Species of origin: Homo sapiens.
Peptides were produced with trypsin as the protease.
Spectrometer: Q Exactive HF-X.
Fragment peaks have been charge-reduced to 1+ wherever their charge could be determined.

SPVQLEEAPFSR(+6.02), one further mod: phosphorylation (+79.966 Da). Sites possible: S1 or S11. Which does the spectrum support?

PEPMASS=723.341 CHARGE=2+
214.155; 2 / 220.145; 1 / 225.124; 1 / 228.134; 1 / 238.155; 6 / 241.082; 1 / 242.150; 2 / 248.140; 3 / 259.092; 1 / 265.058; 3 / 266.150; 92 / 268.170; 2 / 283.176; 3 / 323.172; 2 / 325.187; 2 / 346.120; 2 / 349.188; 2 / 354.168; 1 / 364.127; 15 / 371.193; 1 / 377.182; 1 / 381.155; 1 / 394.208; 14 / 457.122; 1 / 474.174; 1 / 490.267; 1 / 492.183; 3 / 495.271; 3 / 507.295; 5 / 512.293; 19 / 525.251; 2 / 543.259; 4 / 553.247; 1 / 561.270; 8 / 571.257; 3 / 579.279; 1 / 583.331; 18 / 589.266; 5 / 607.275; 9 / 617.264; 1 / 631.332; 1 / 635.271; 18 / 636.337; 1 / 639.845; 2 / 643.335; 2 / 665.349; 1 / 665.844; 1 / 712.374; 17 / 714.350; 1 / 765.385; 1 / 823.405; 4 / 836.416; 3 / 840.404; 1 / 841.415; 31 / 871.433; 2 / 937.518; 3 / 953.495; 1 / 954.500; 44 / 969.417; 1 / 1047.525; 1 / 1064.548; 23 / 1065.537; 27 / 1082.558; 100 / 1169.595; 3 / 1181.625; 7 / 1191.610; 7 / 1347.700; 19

Ion(s) y7 at 841.415, y8 at 954.500 and y9 at 1082.558: match for S1, no match for S11. S(+79.97)PVQLEEAPFSR(+6.02), with S1 as the site.

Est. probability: 99%
Assigned peaks: QL-CO internal at 214.16, VQ internal at 228.13, EE-H2O internal at 241.08, QL internal at 242.15, EE internal at 259.09, b2 at 265.06, b3-H3PO4 at 266.15, y2 at 268.17, PVQ internal at 325.19, b3-H2O at 346.12, b3 at 364.13, QLE internal at 371.19, b4-H3PO4 at 394.21, b4-H2O at 474.17, b4 at 492.18, y4-NH3 at 495.27, b5-H3PO4 at 507.30, y4 at 512.29, y5 at 583.33, y11-NH3^2 at 631.33, b6-H3PO4 at 636.34, y11^2 at 639.85, y6 at 712.37, b7-H3PO4 at 765.39, y7-H2O at 823.41, b8-H3PO4 at 836.42, y7 at 841.42, y8 at 954.50, y9-H2O at 1064.55, y9-NH3 at 1065.54, y9 at 1082.56, y10 at 1181.63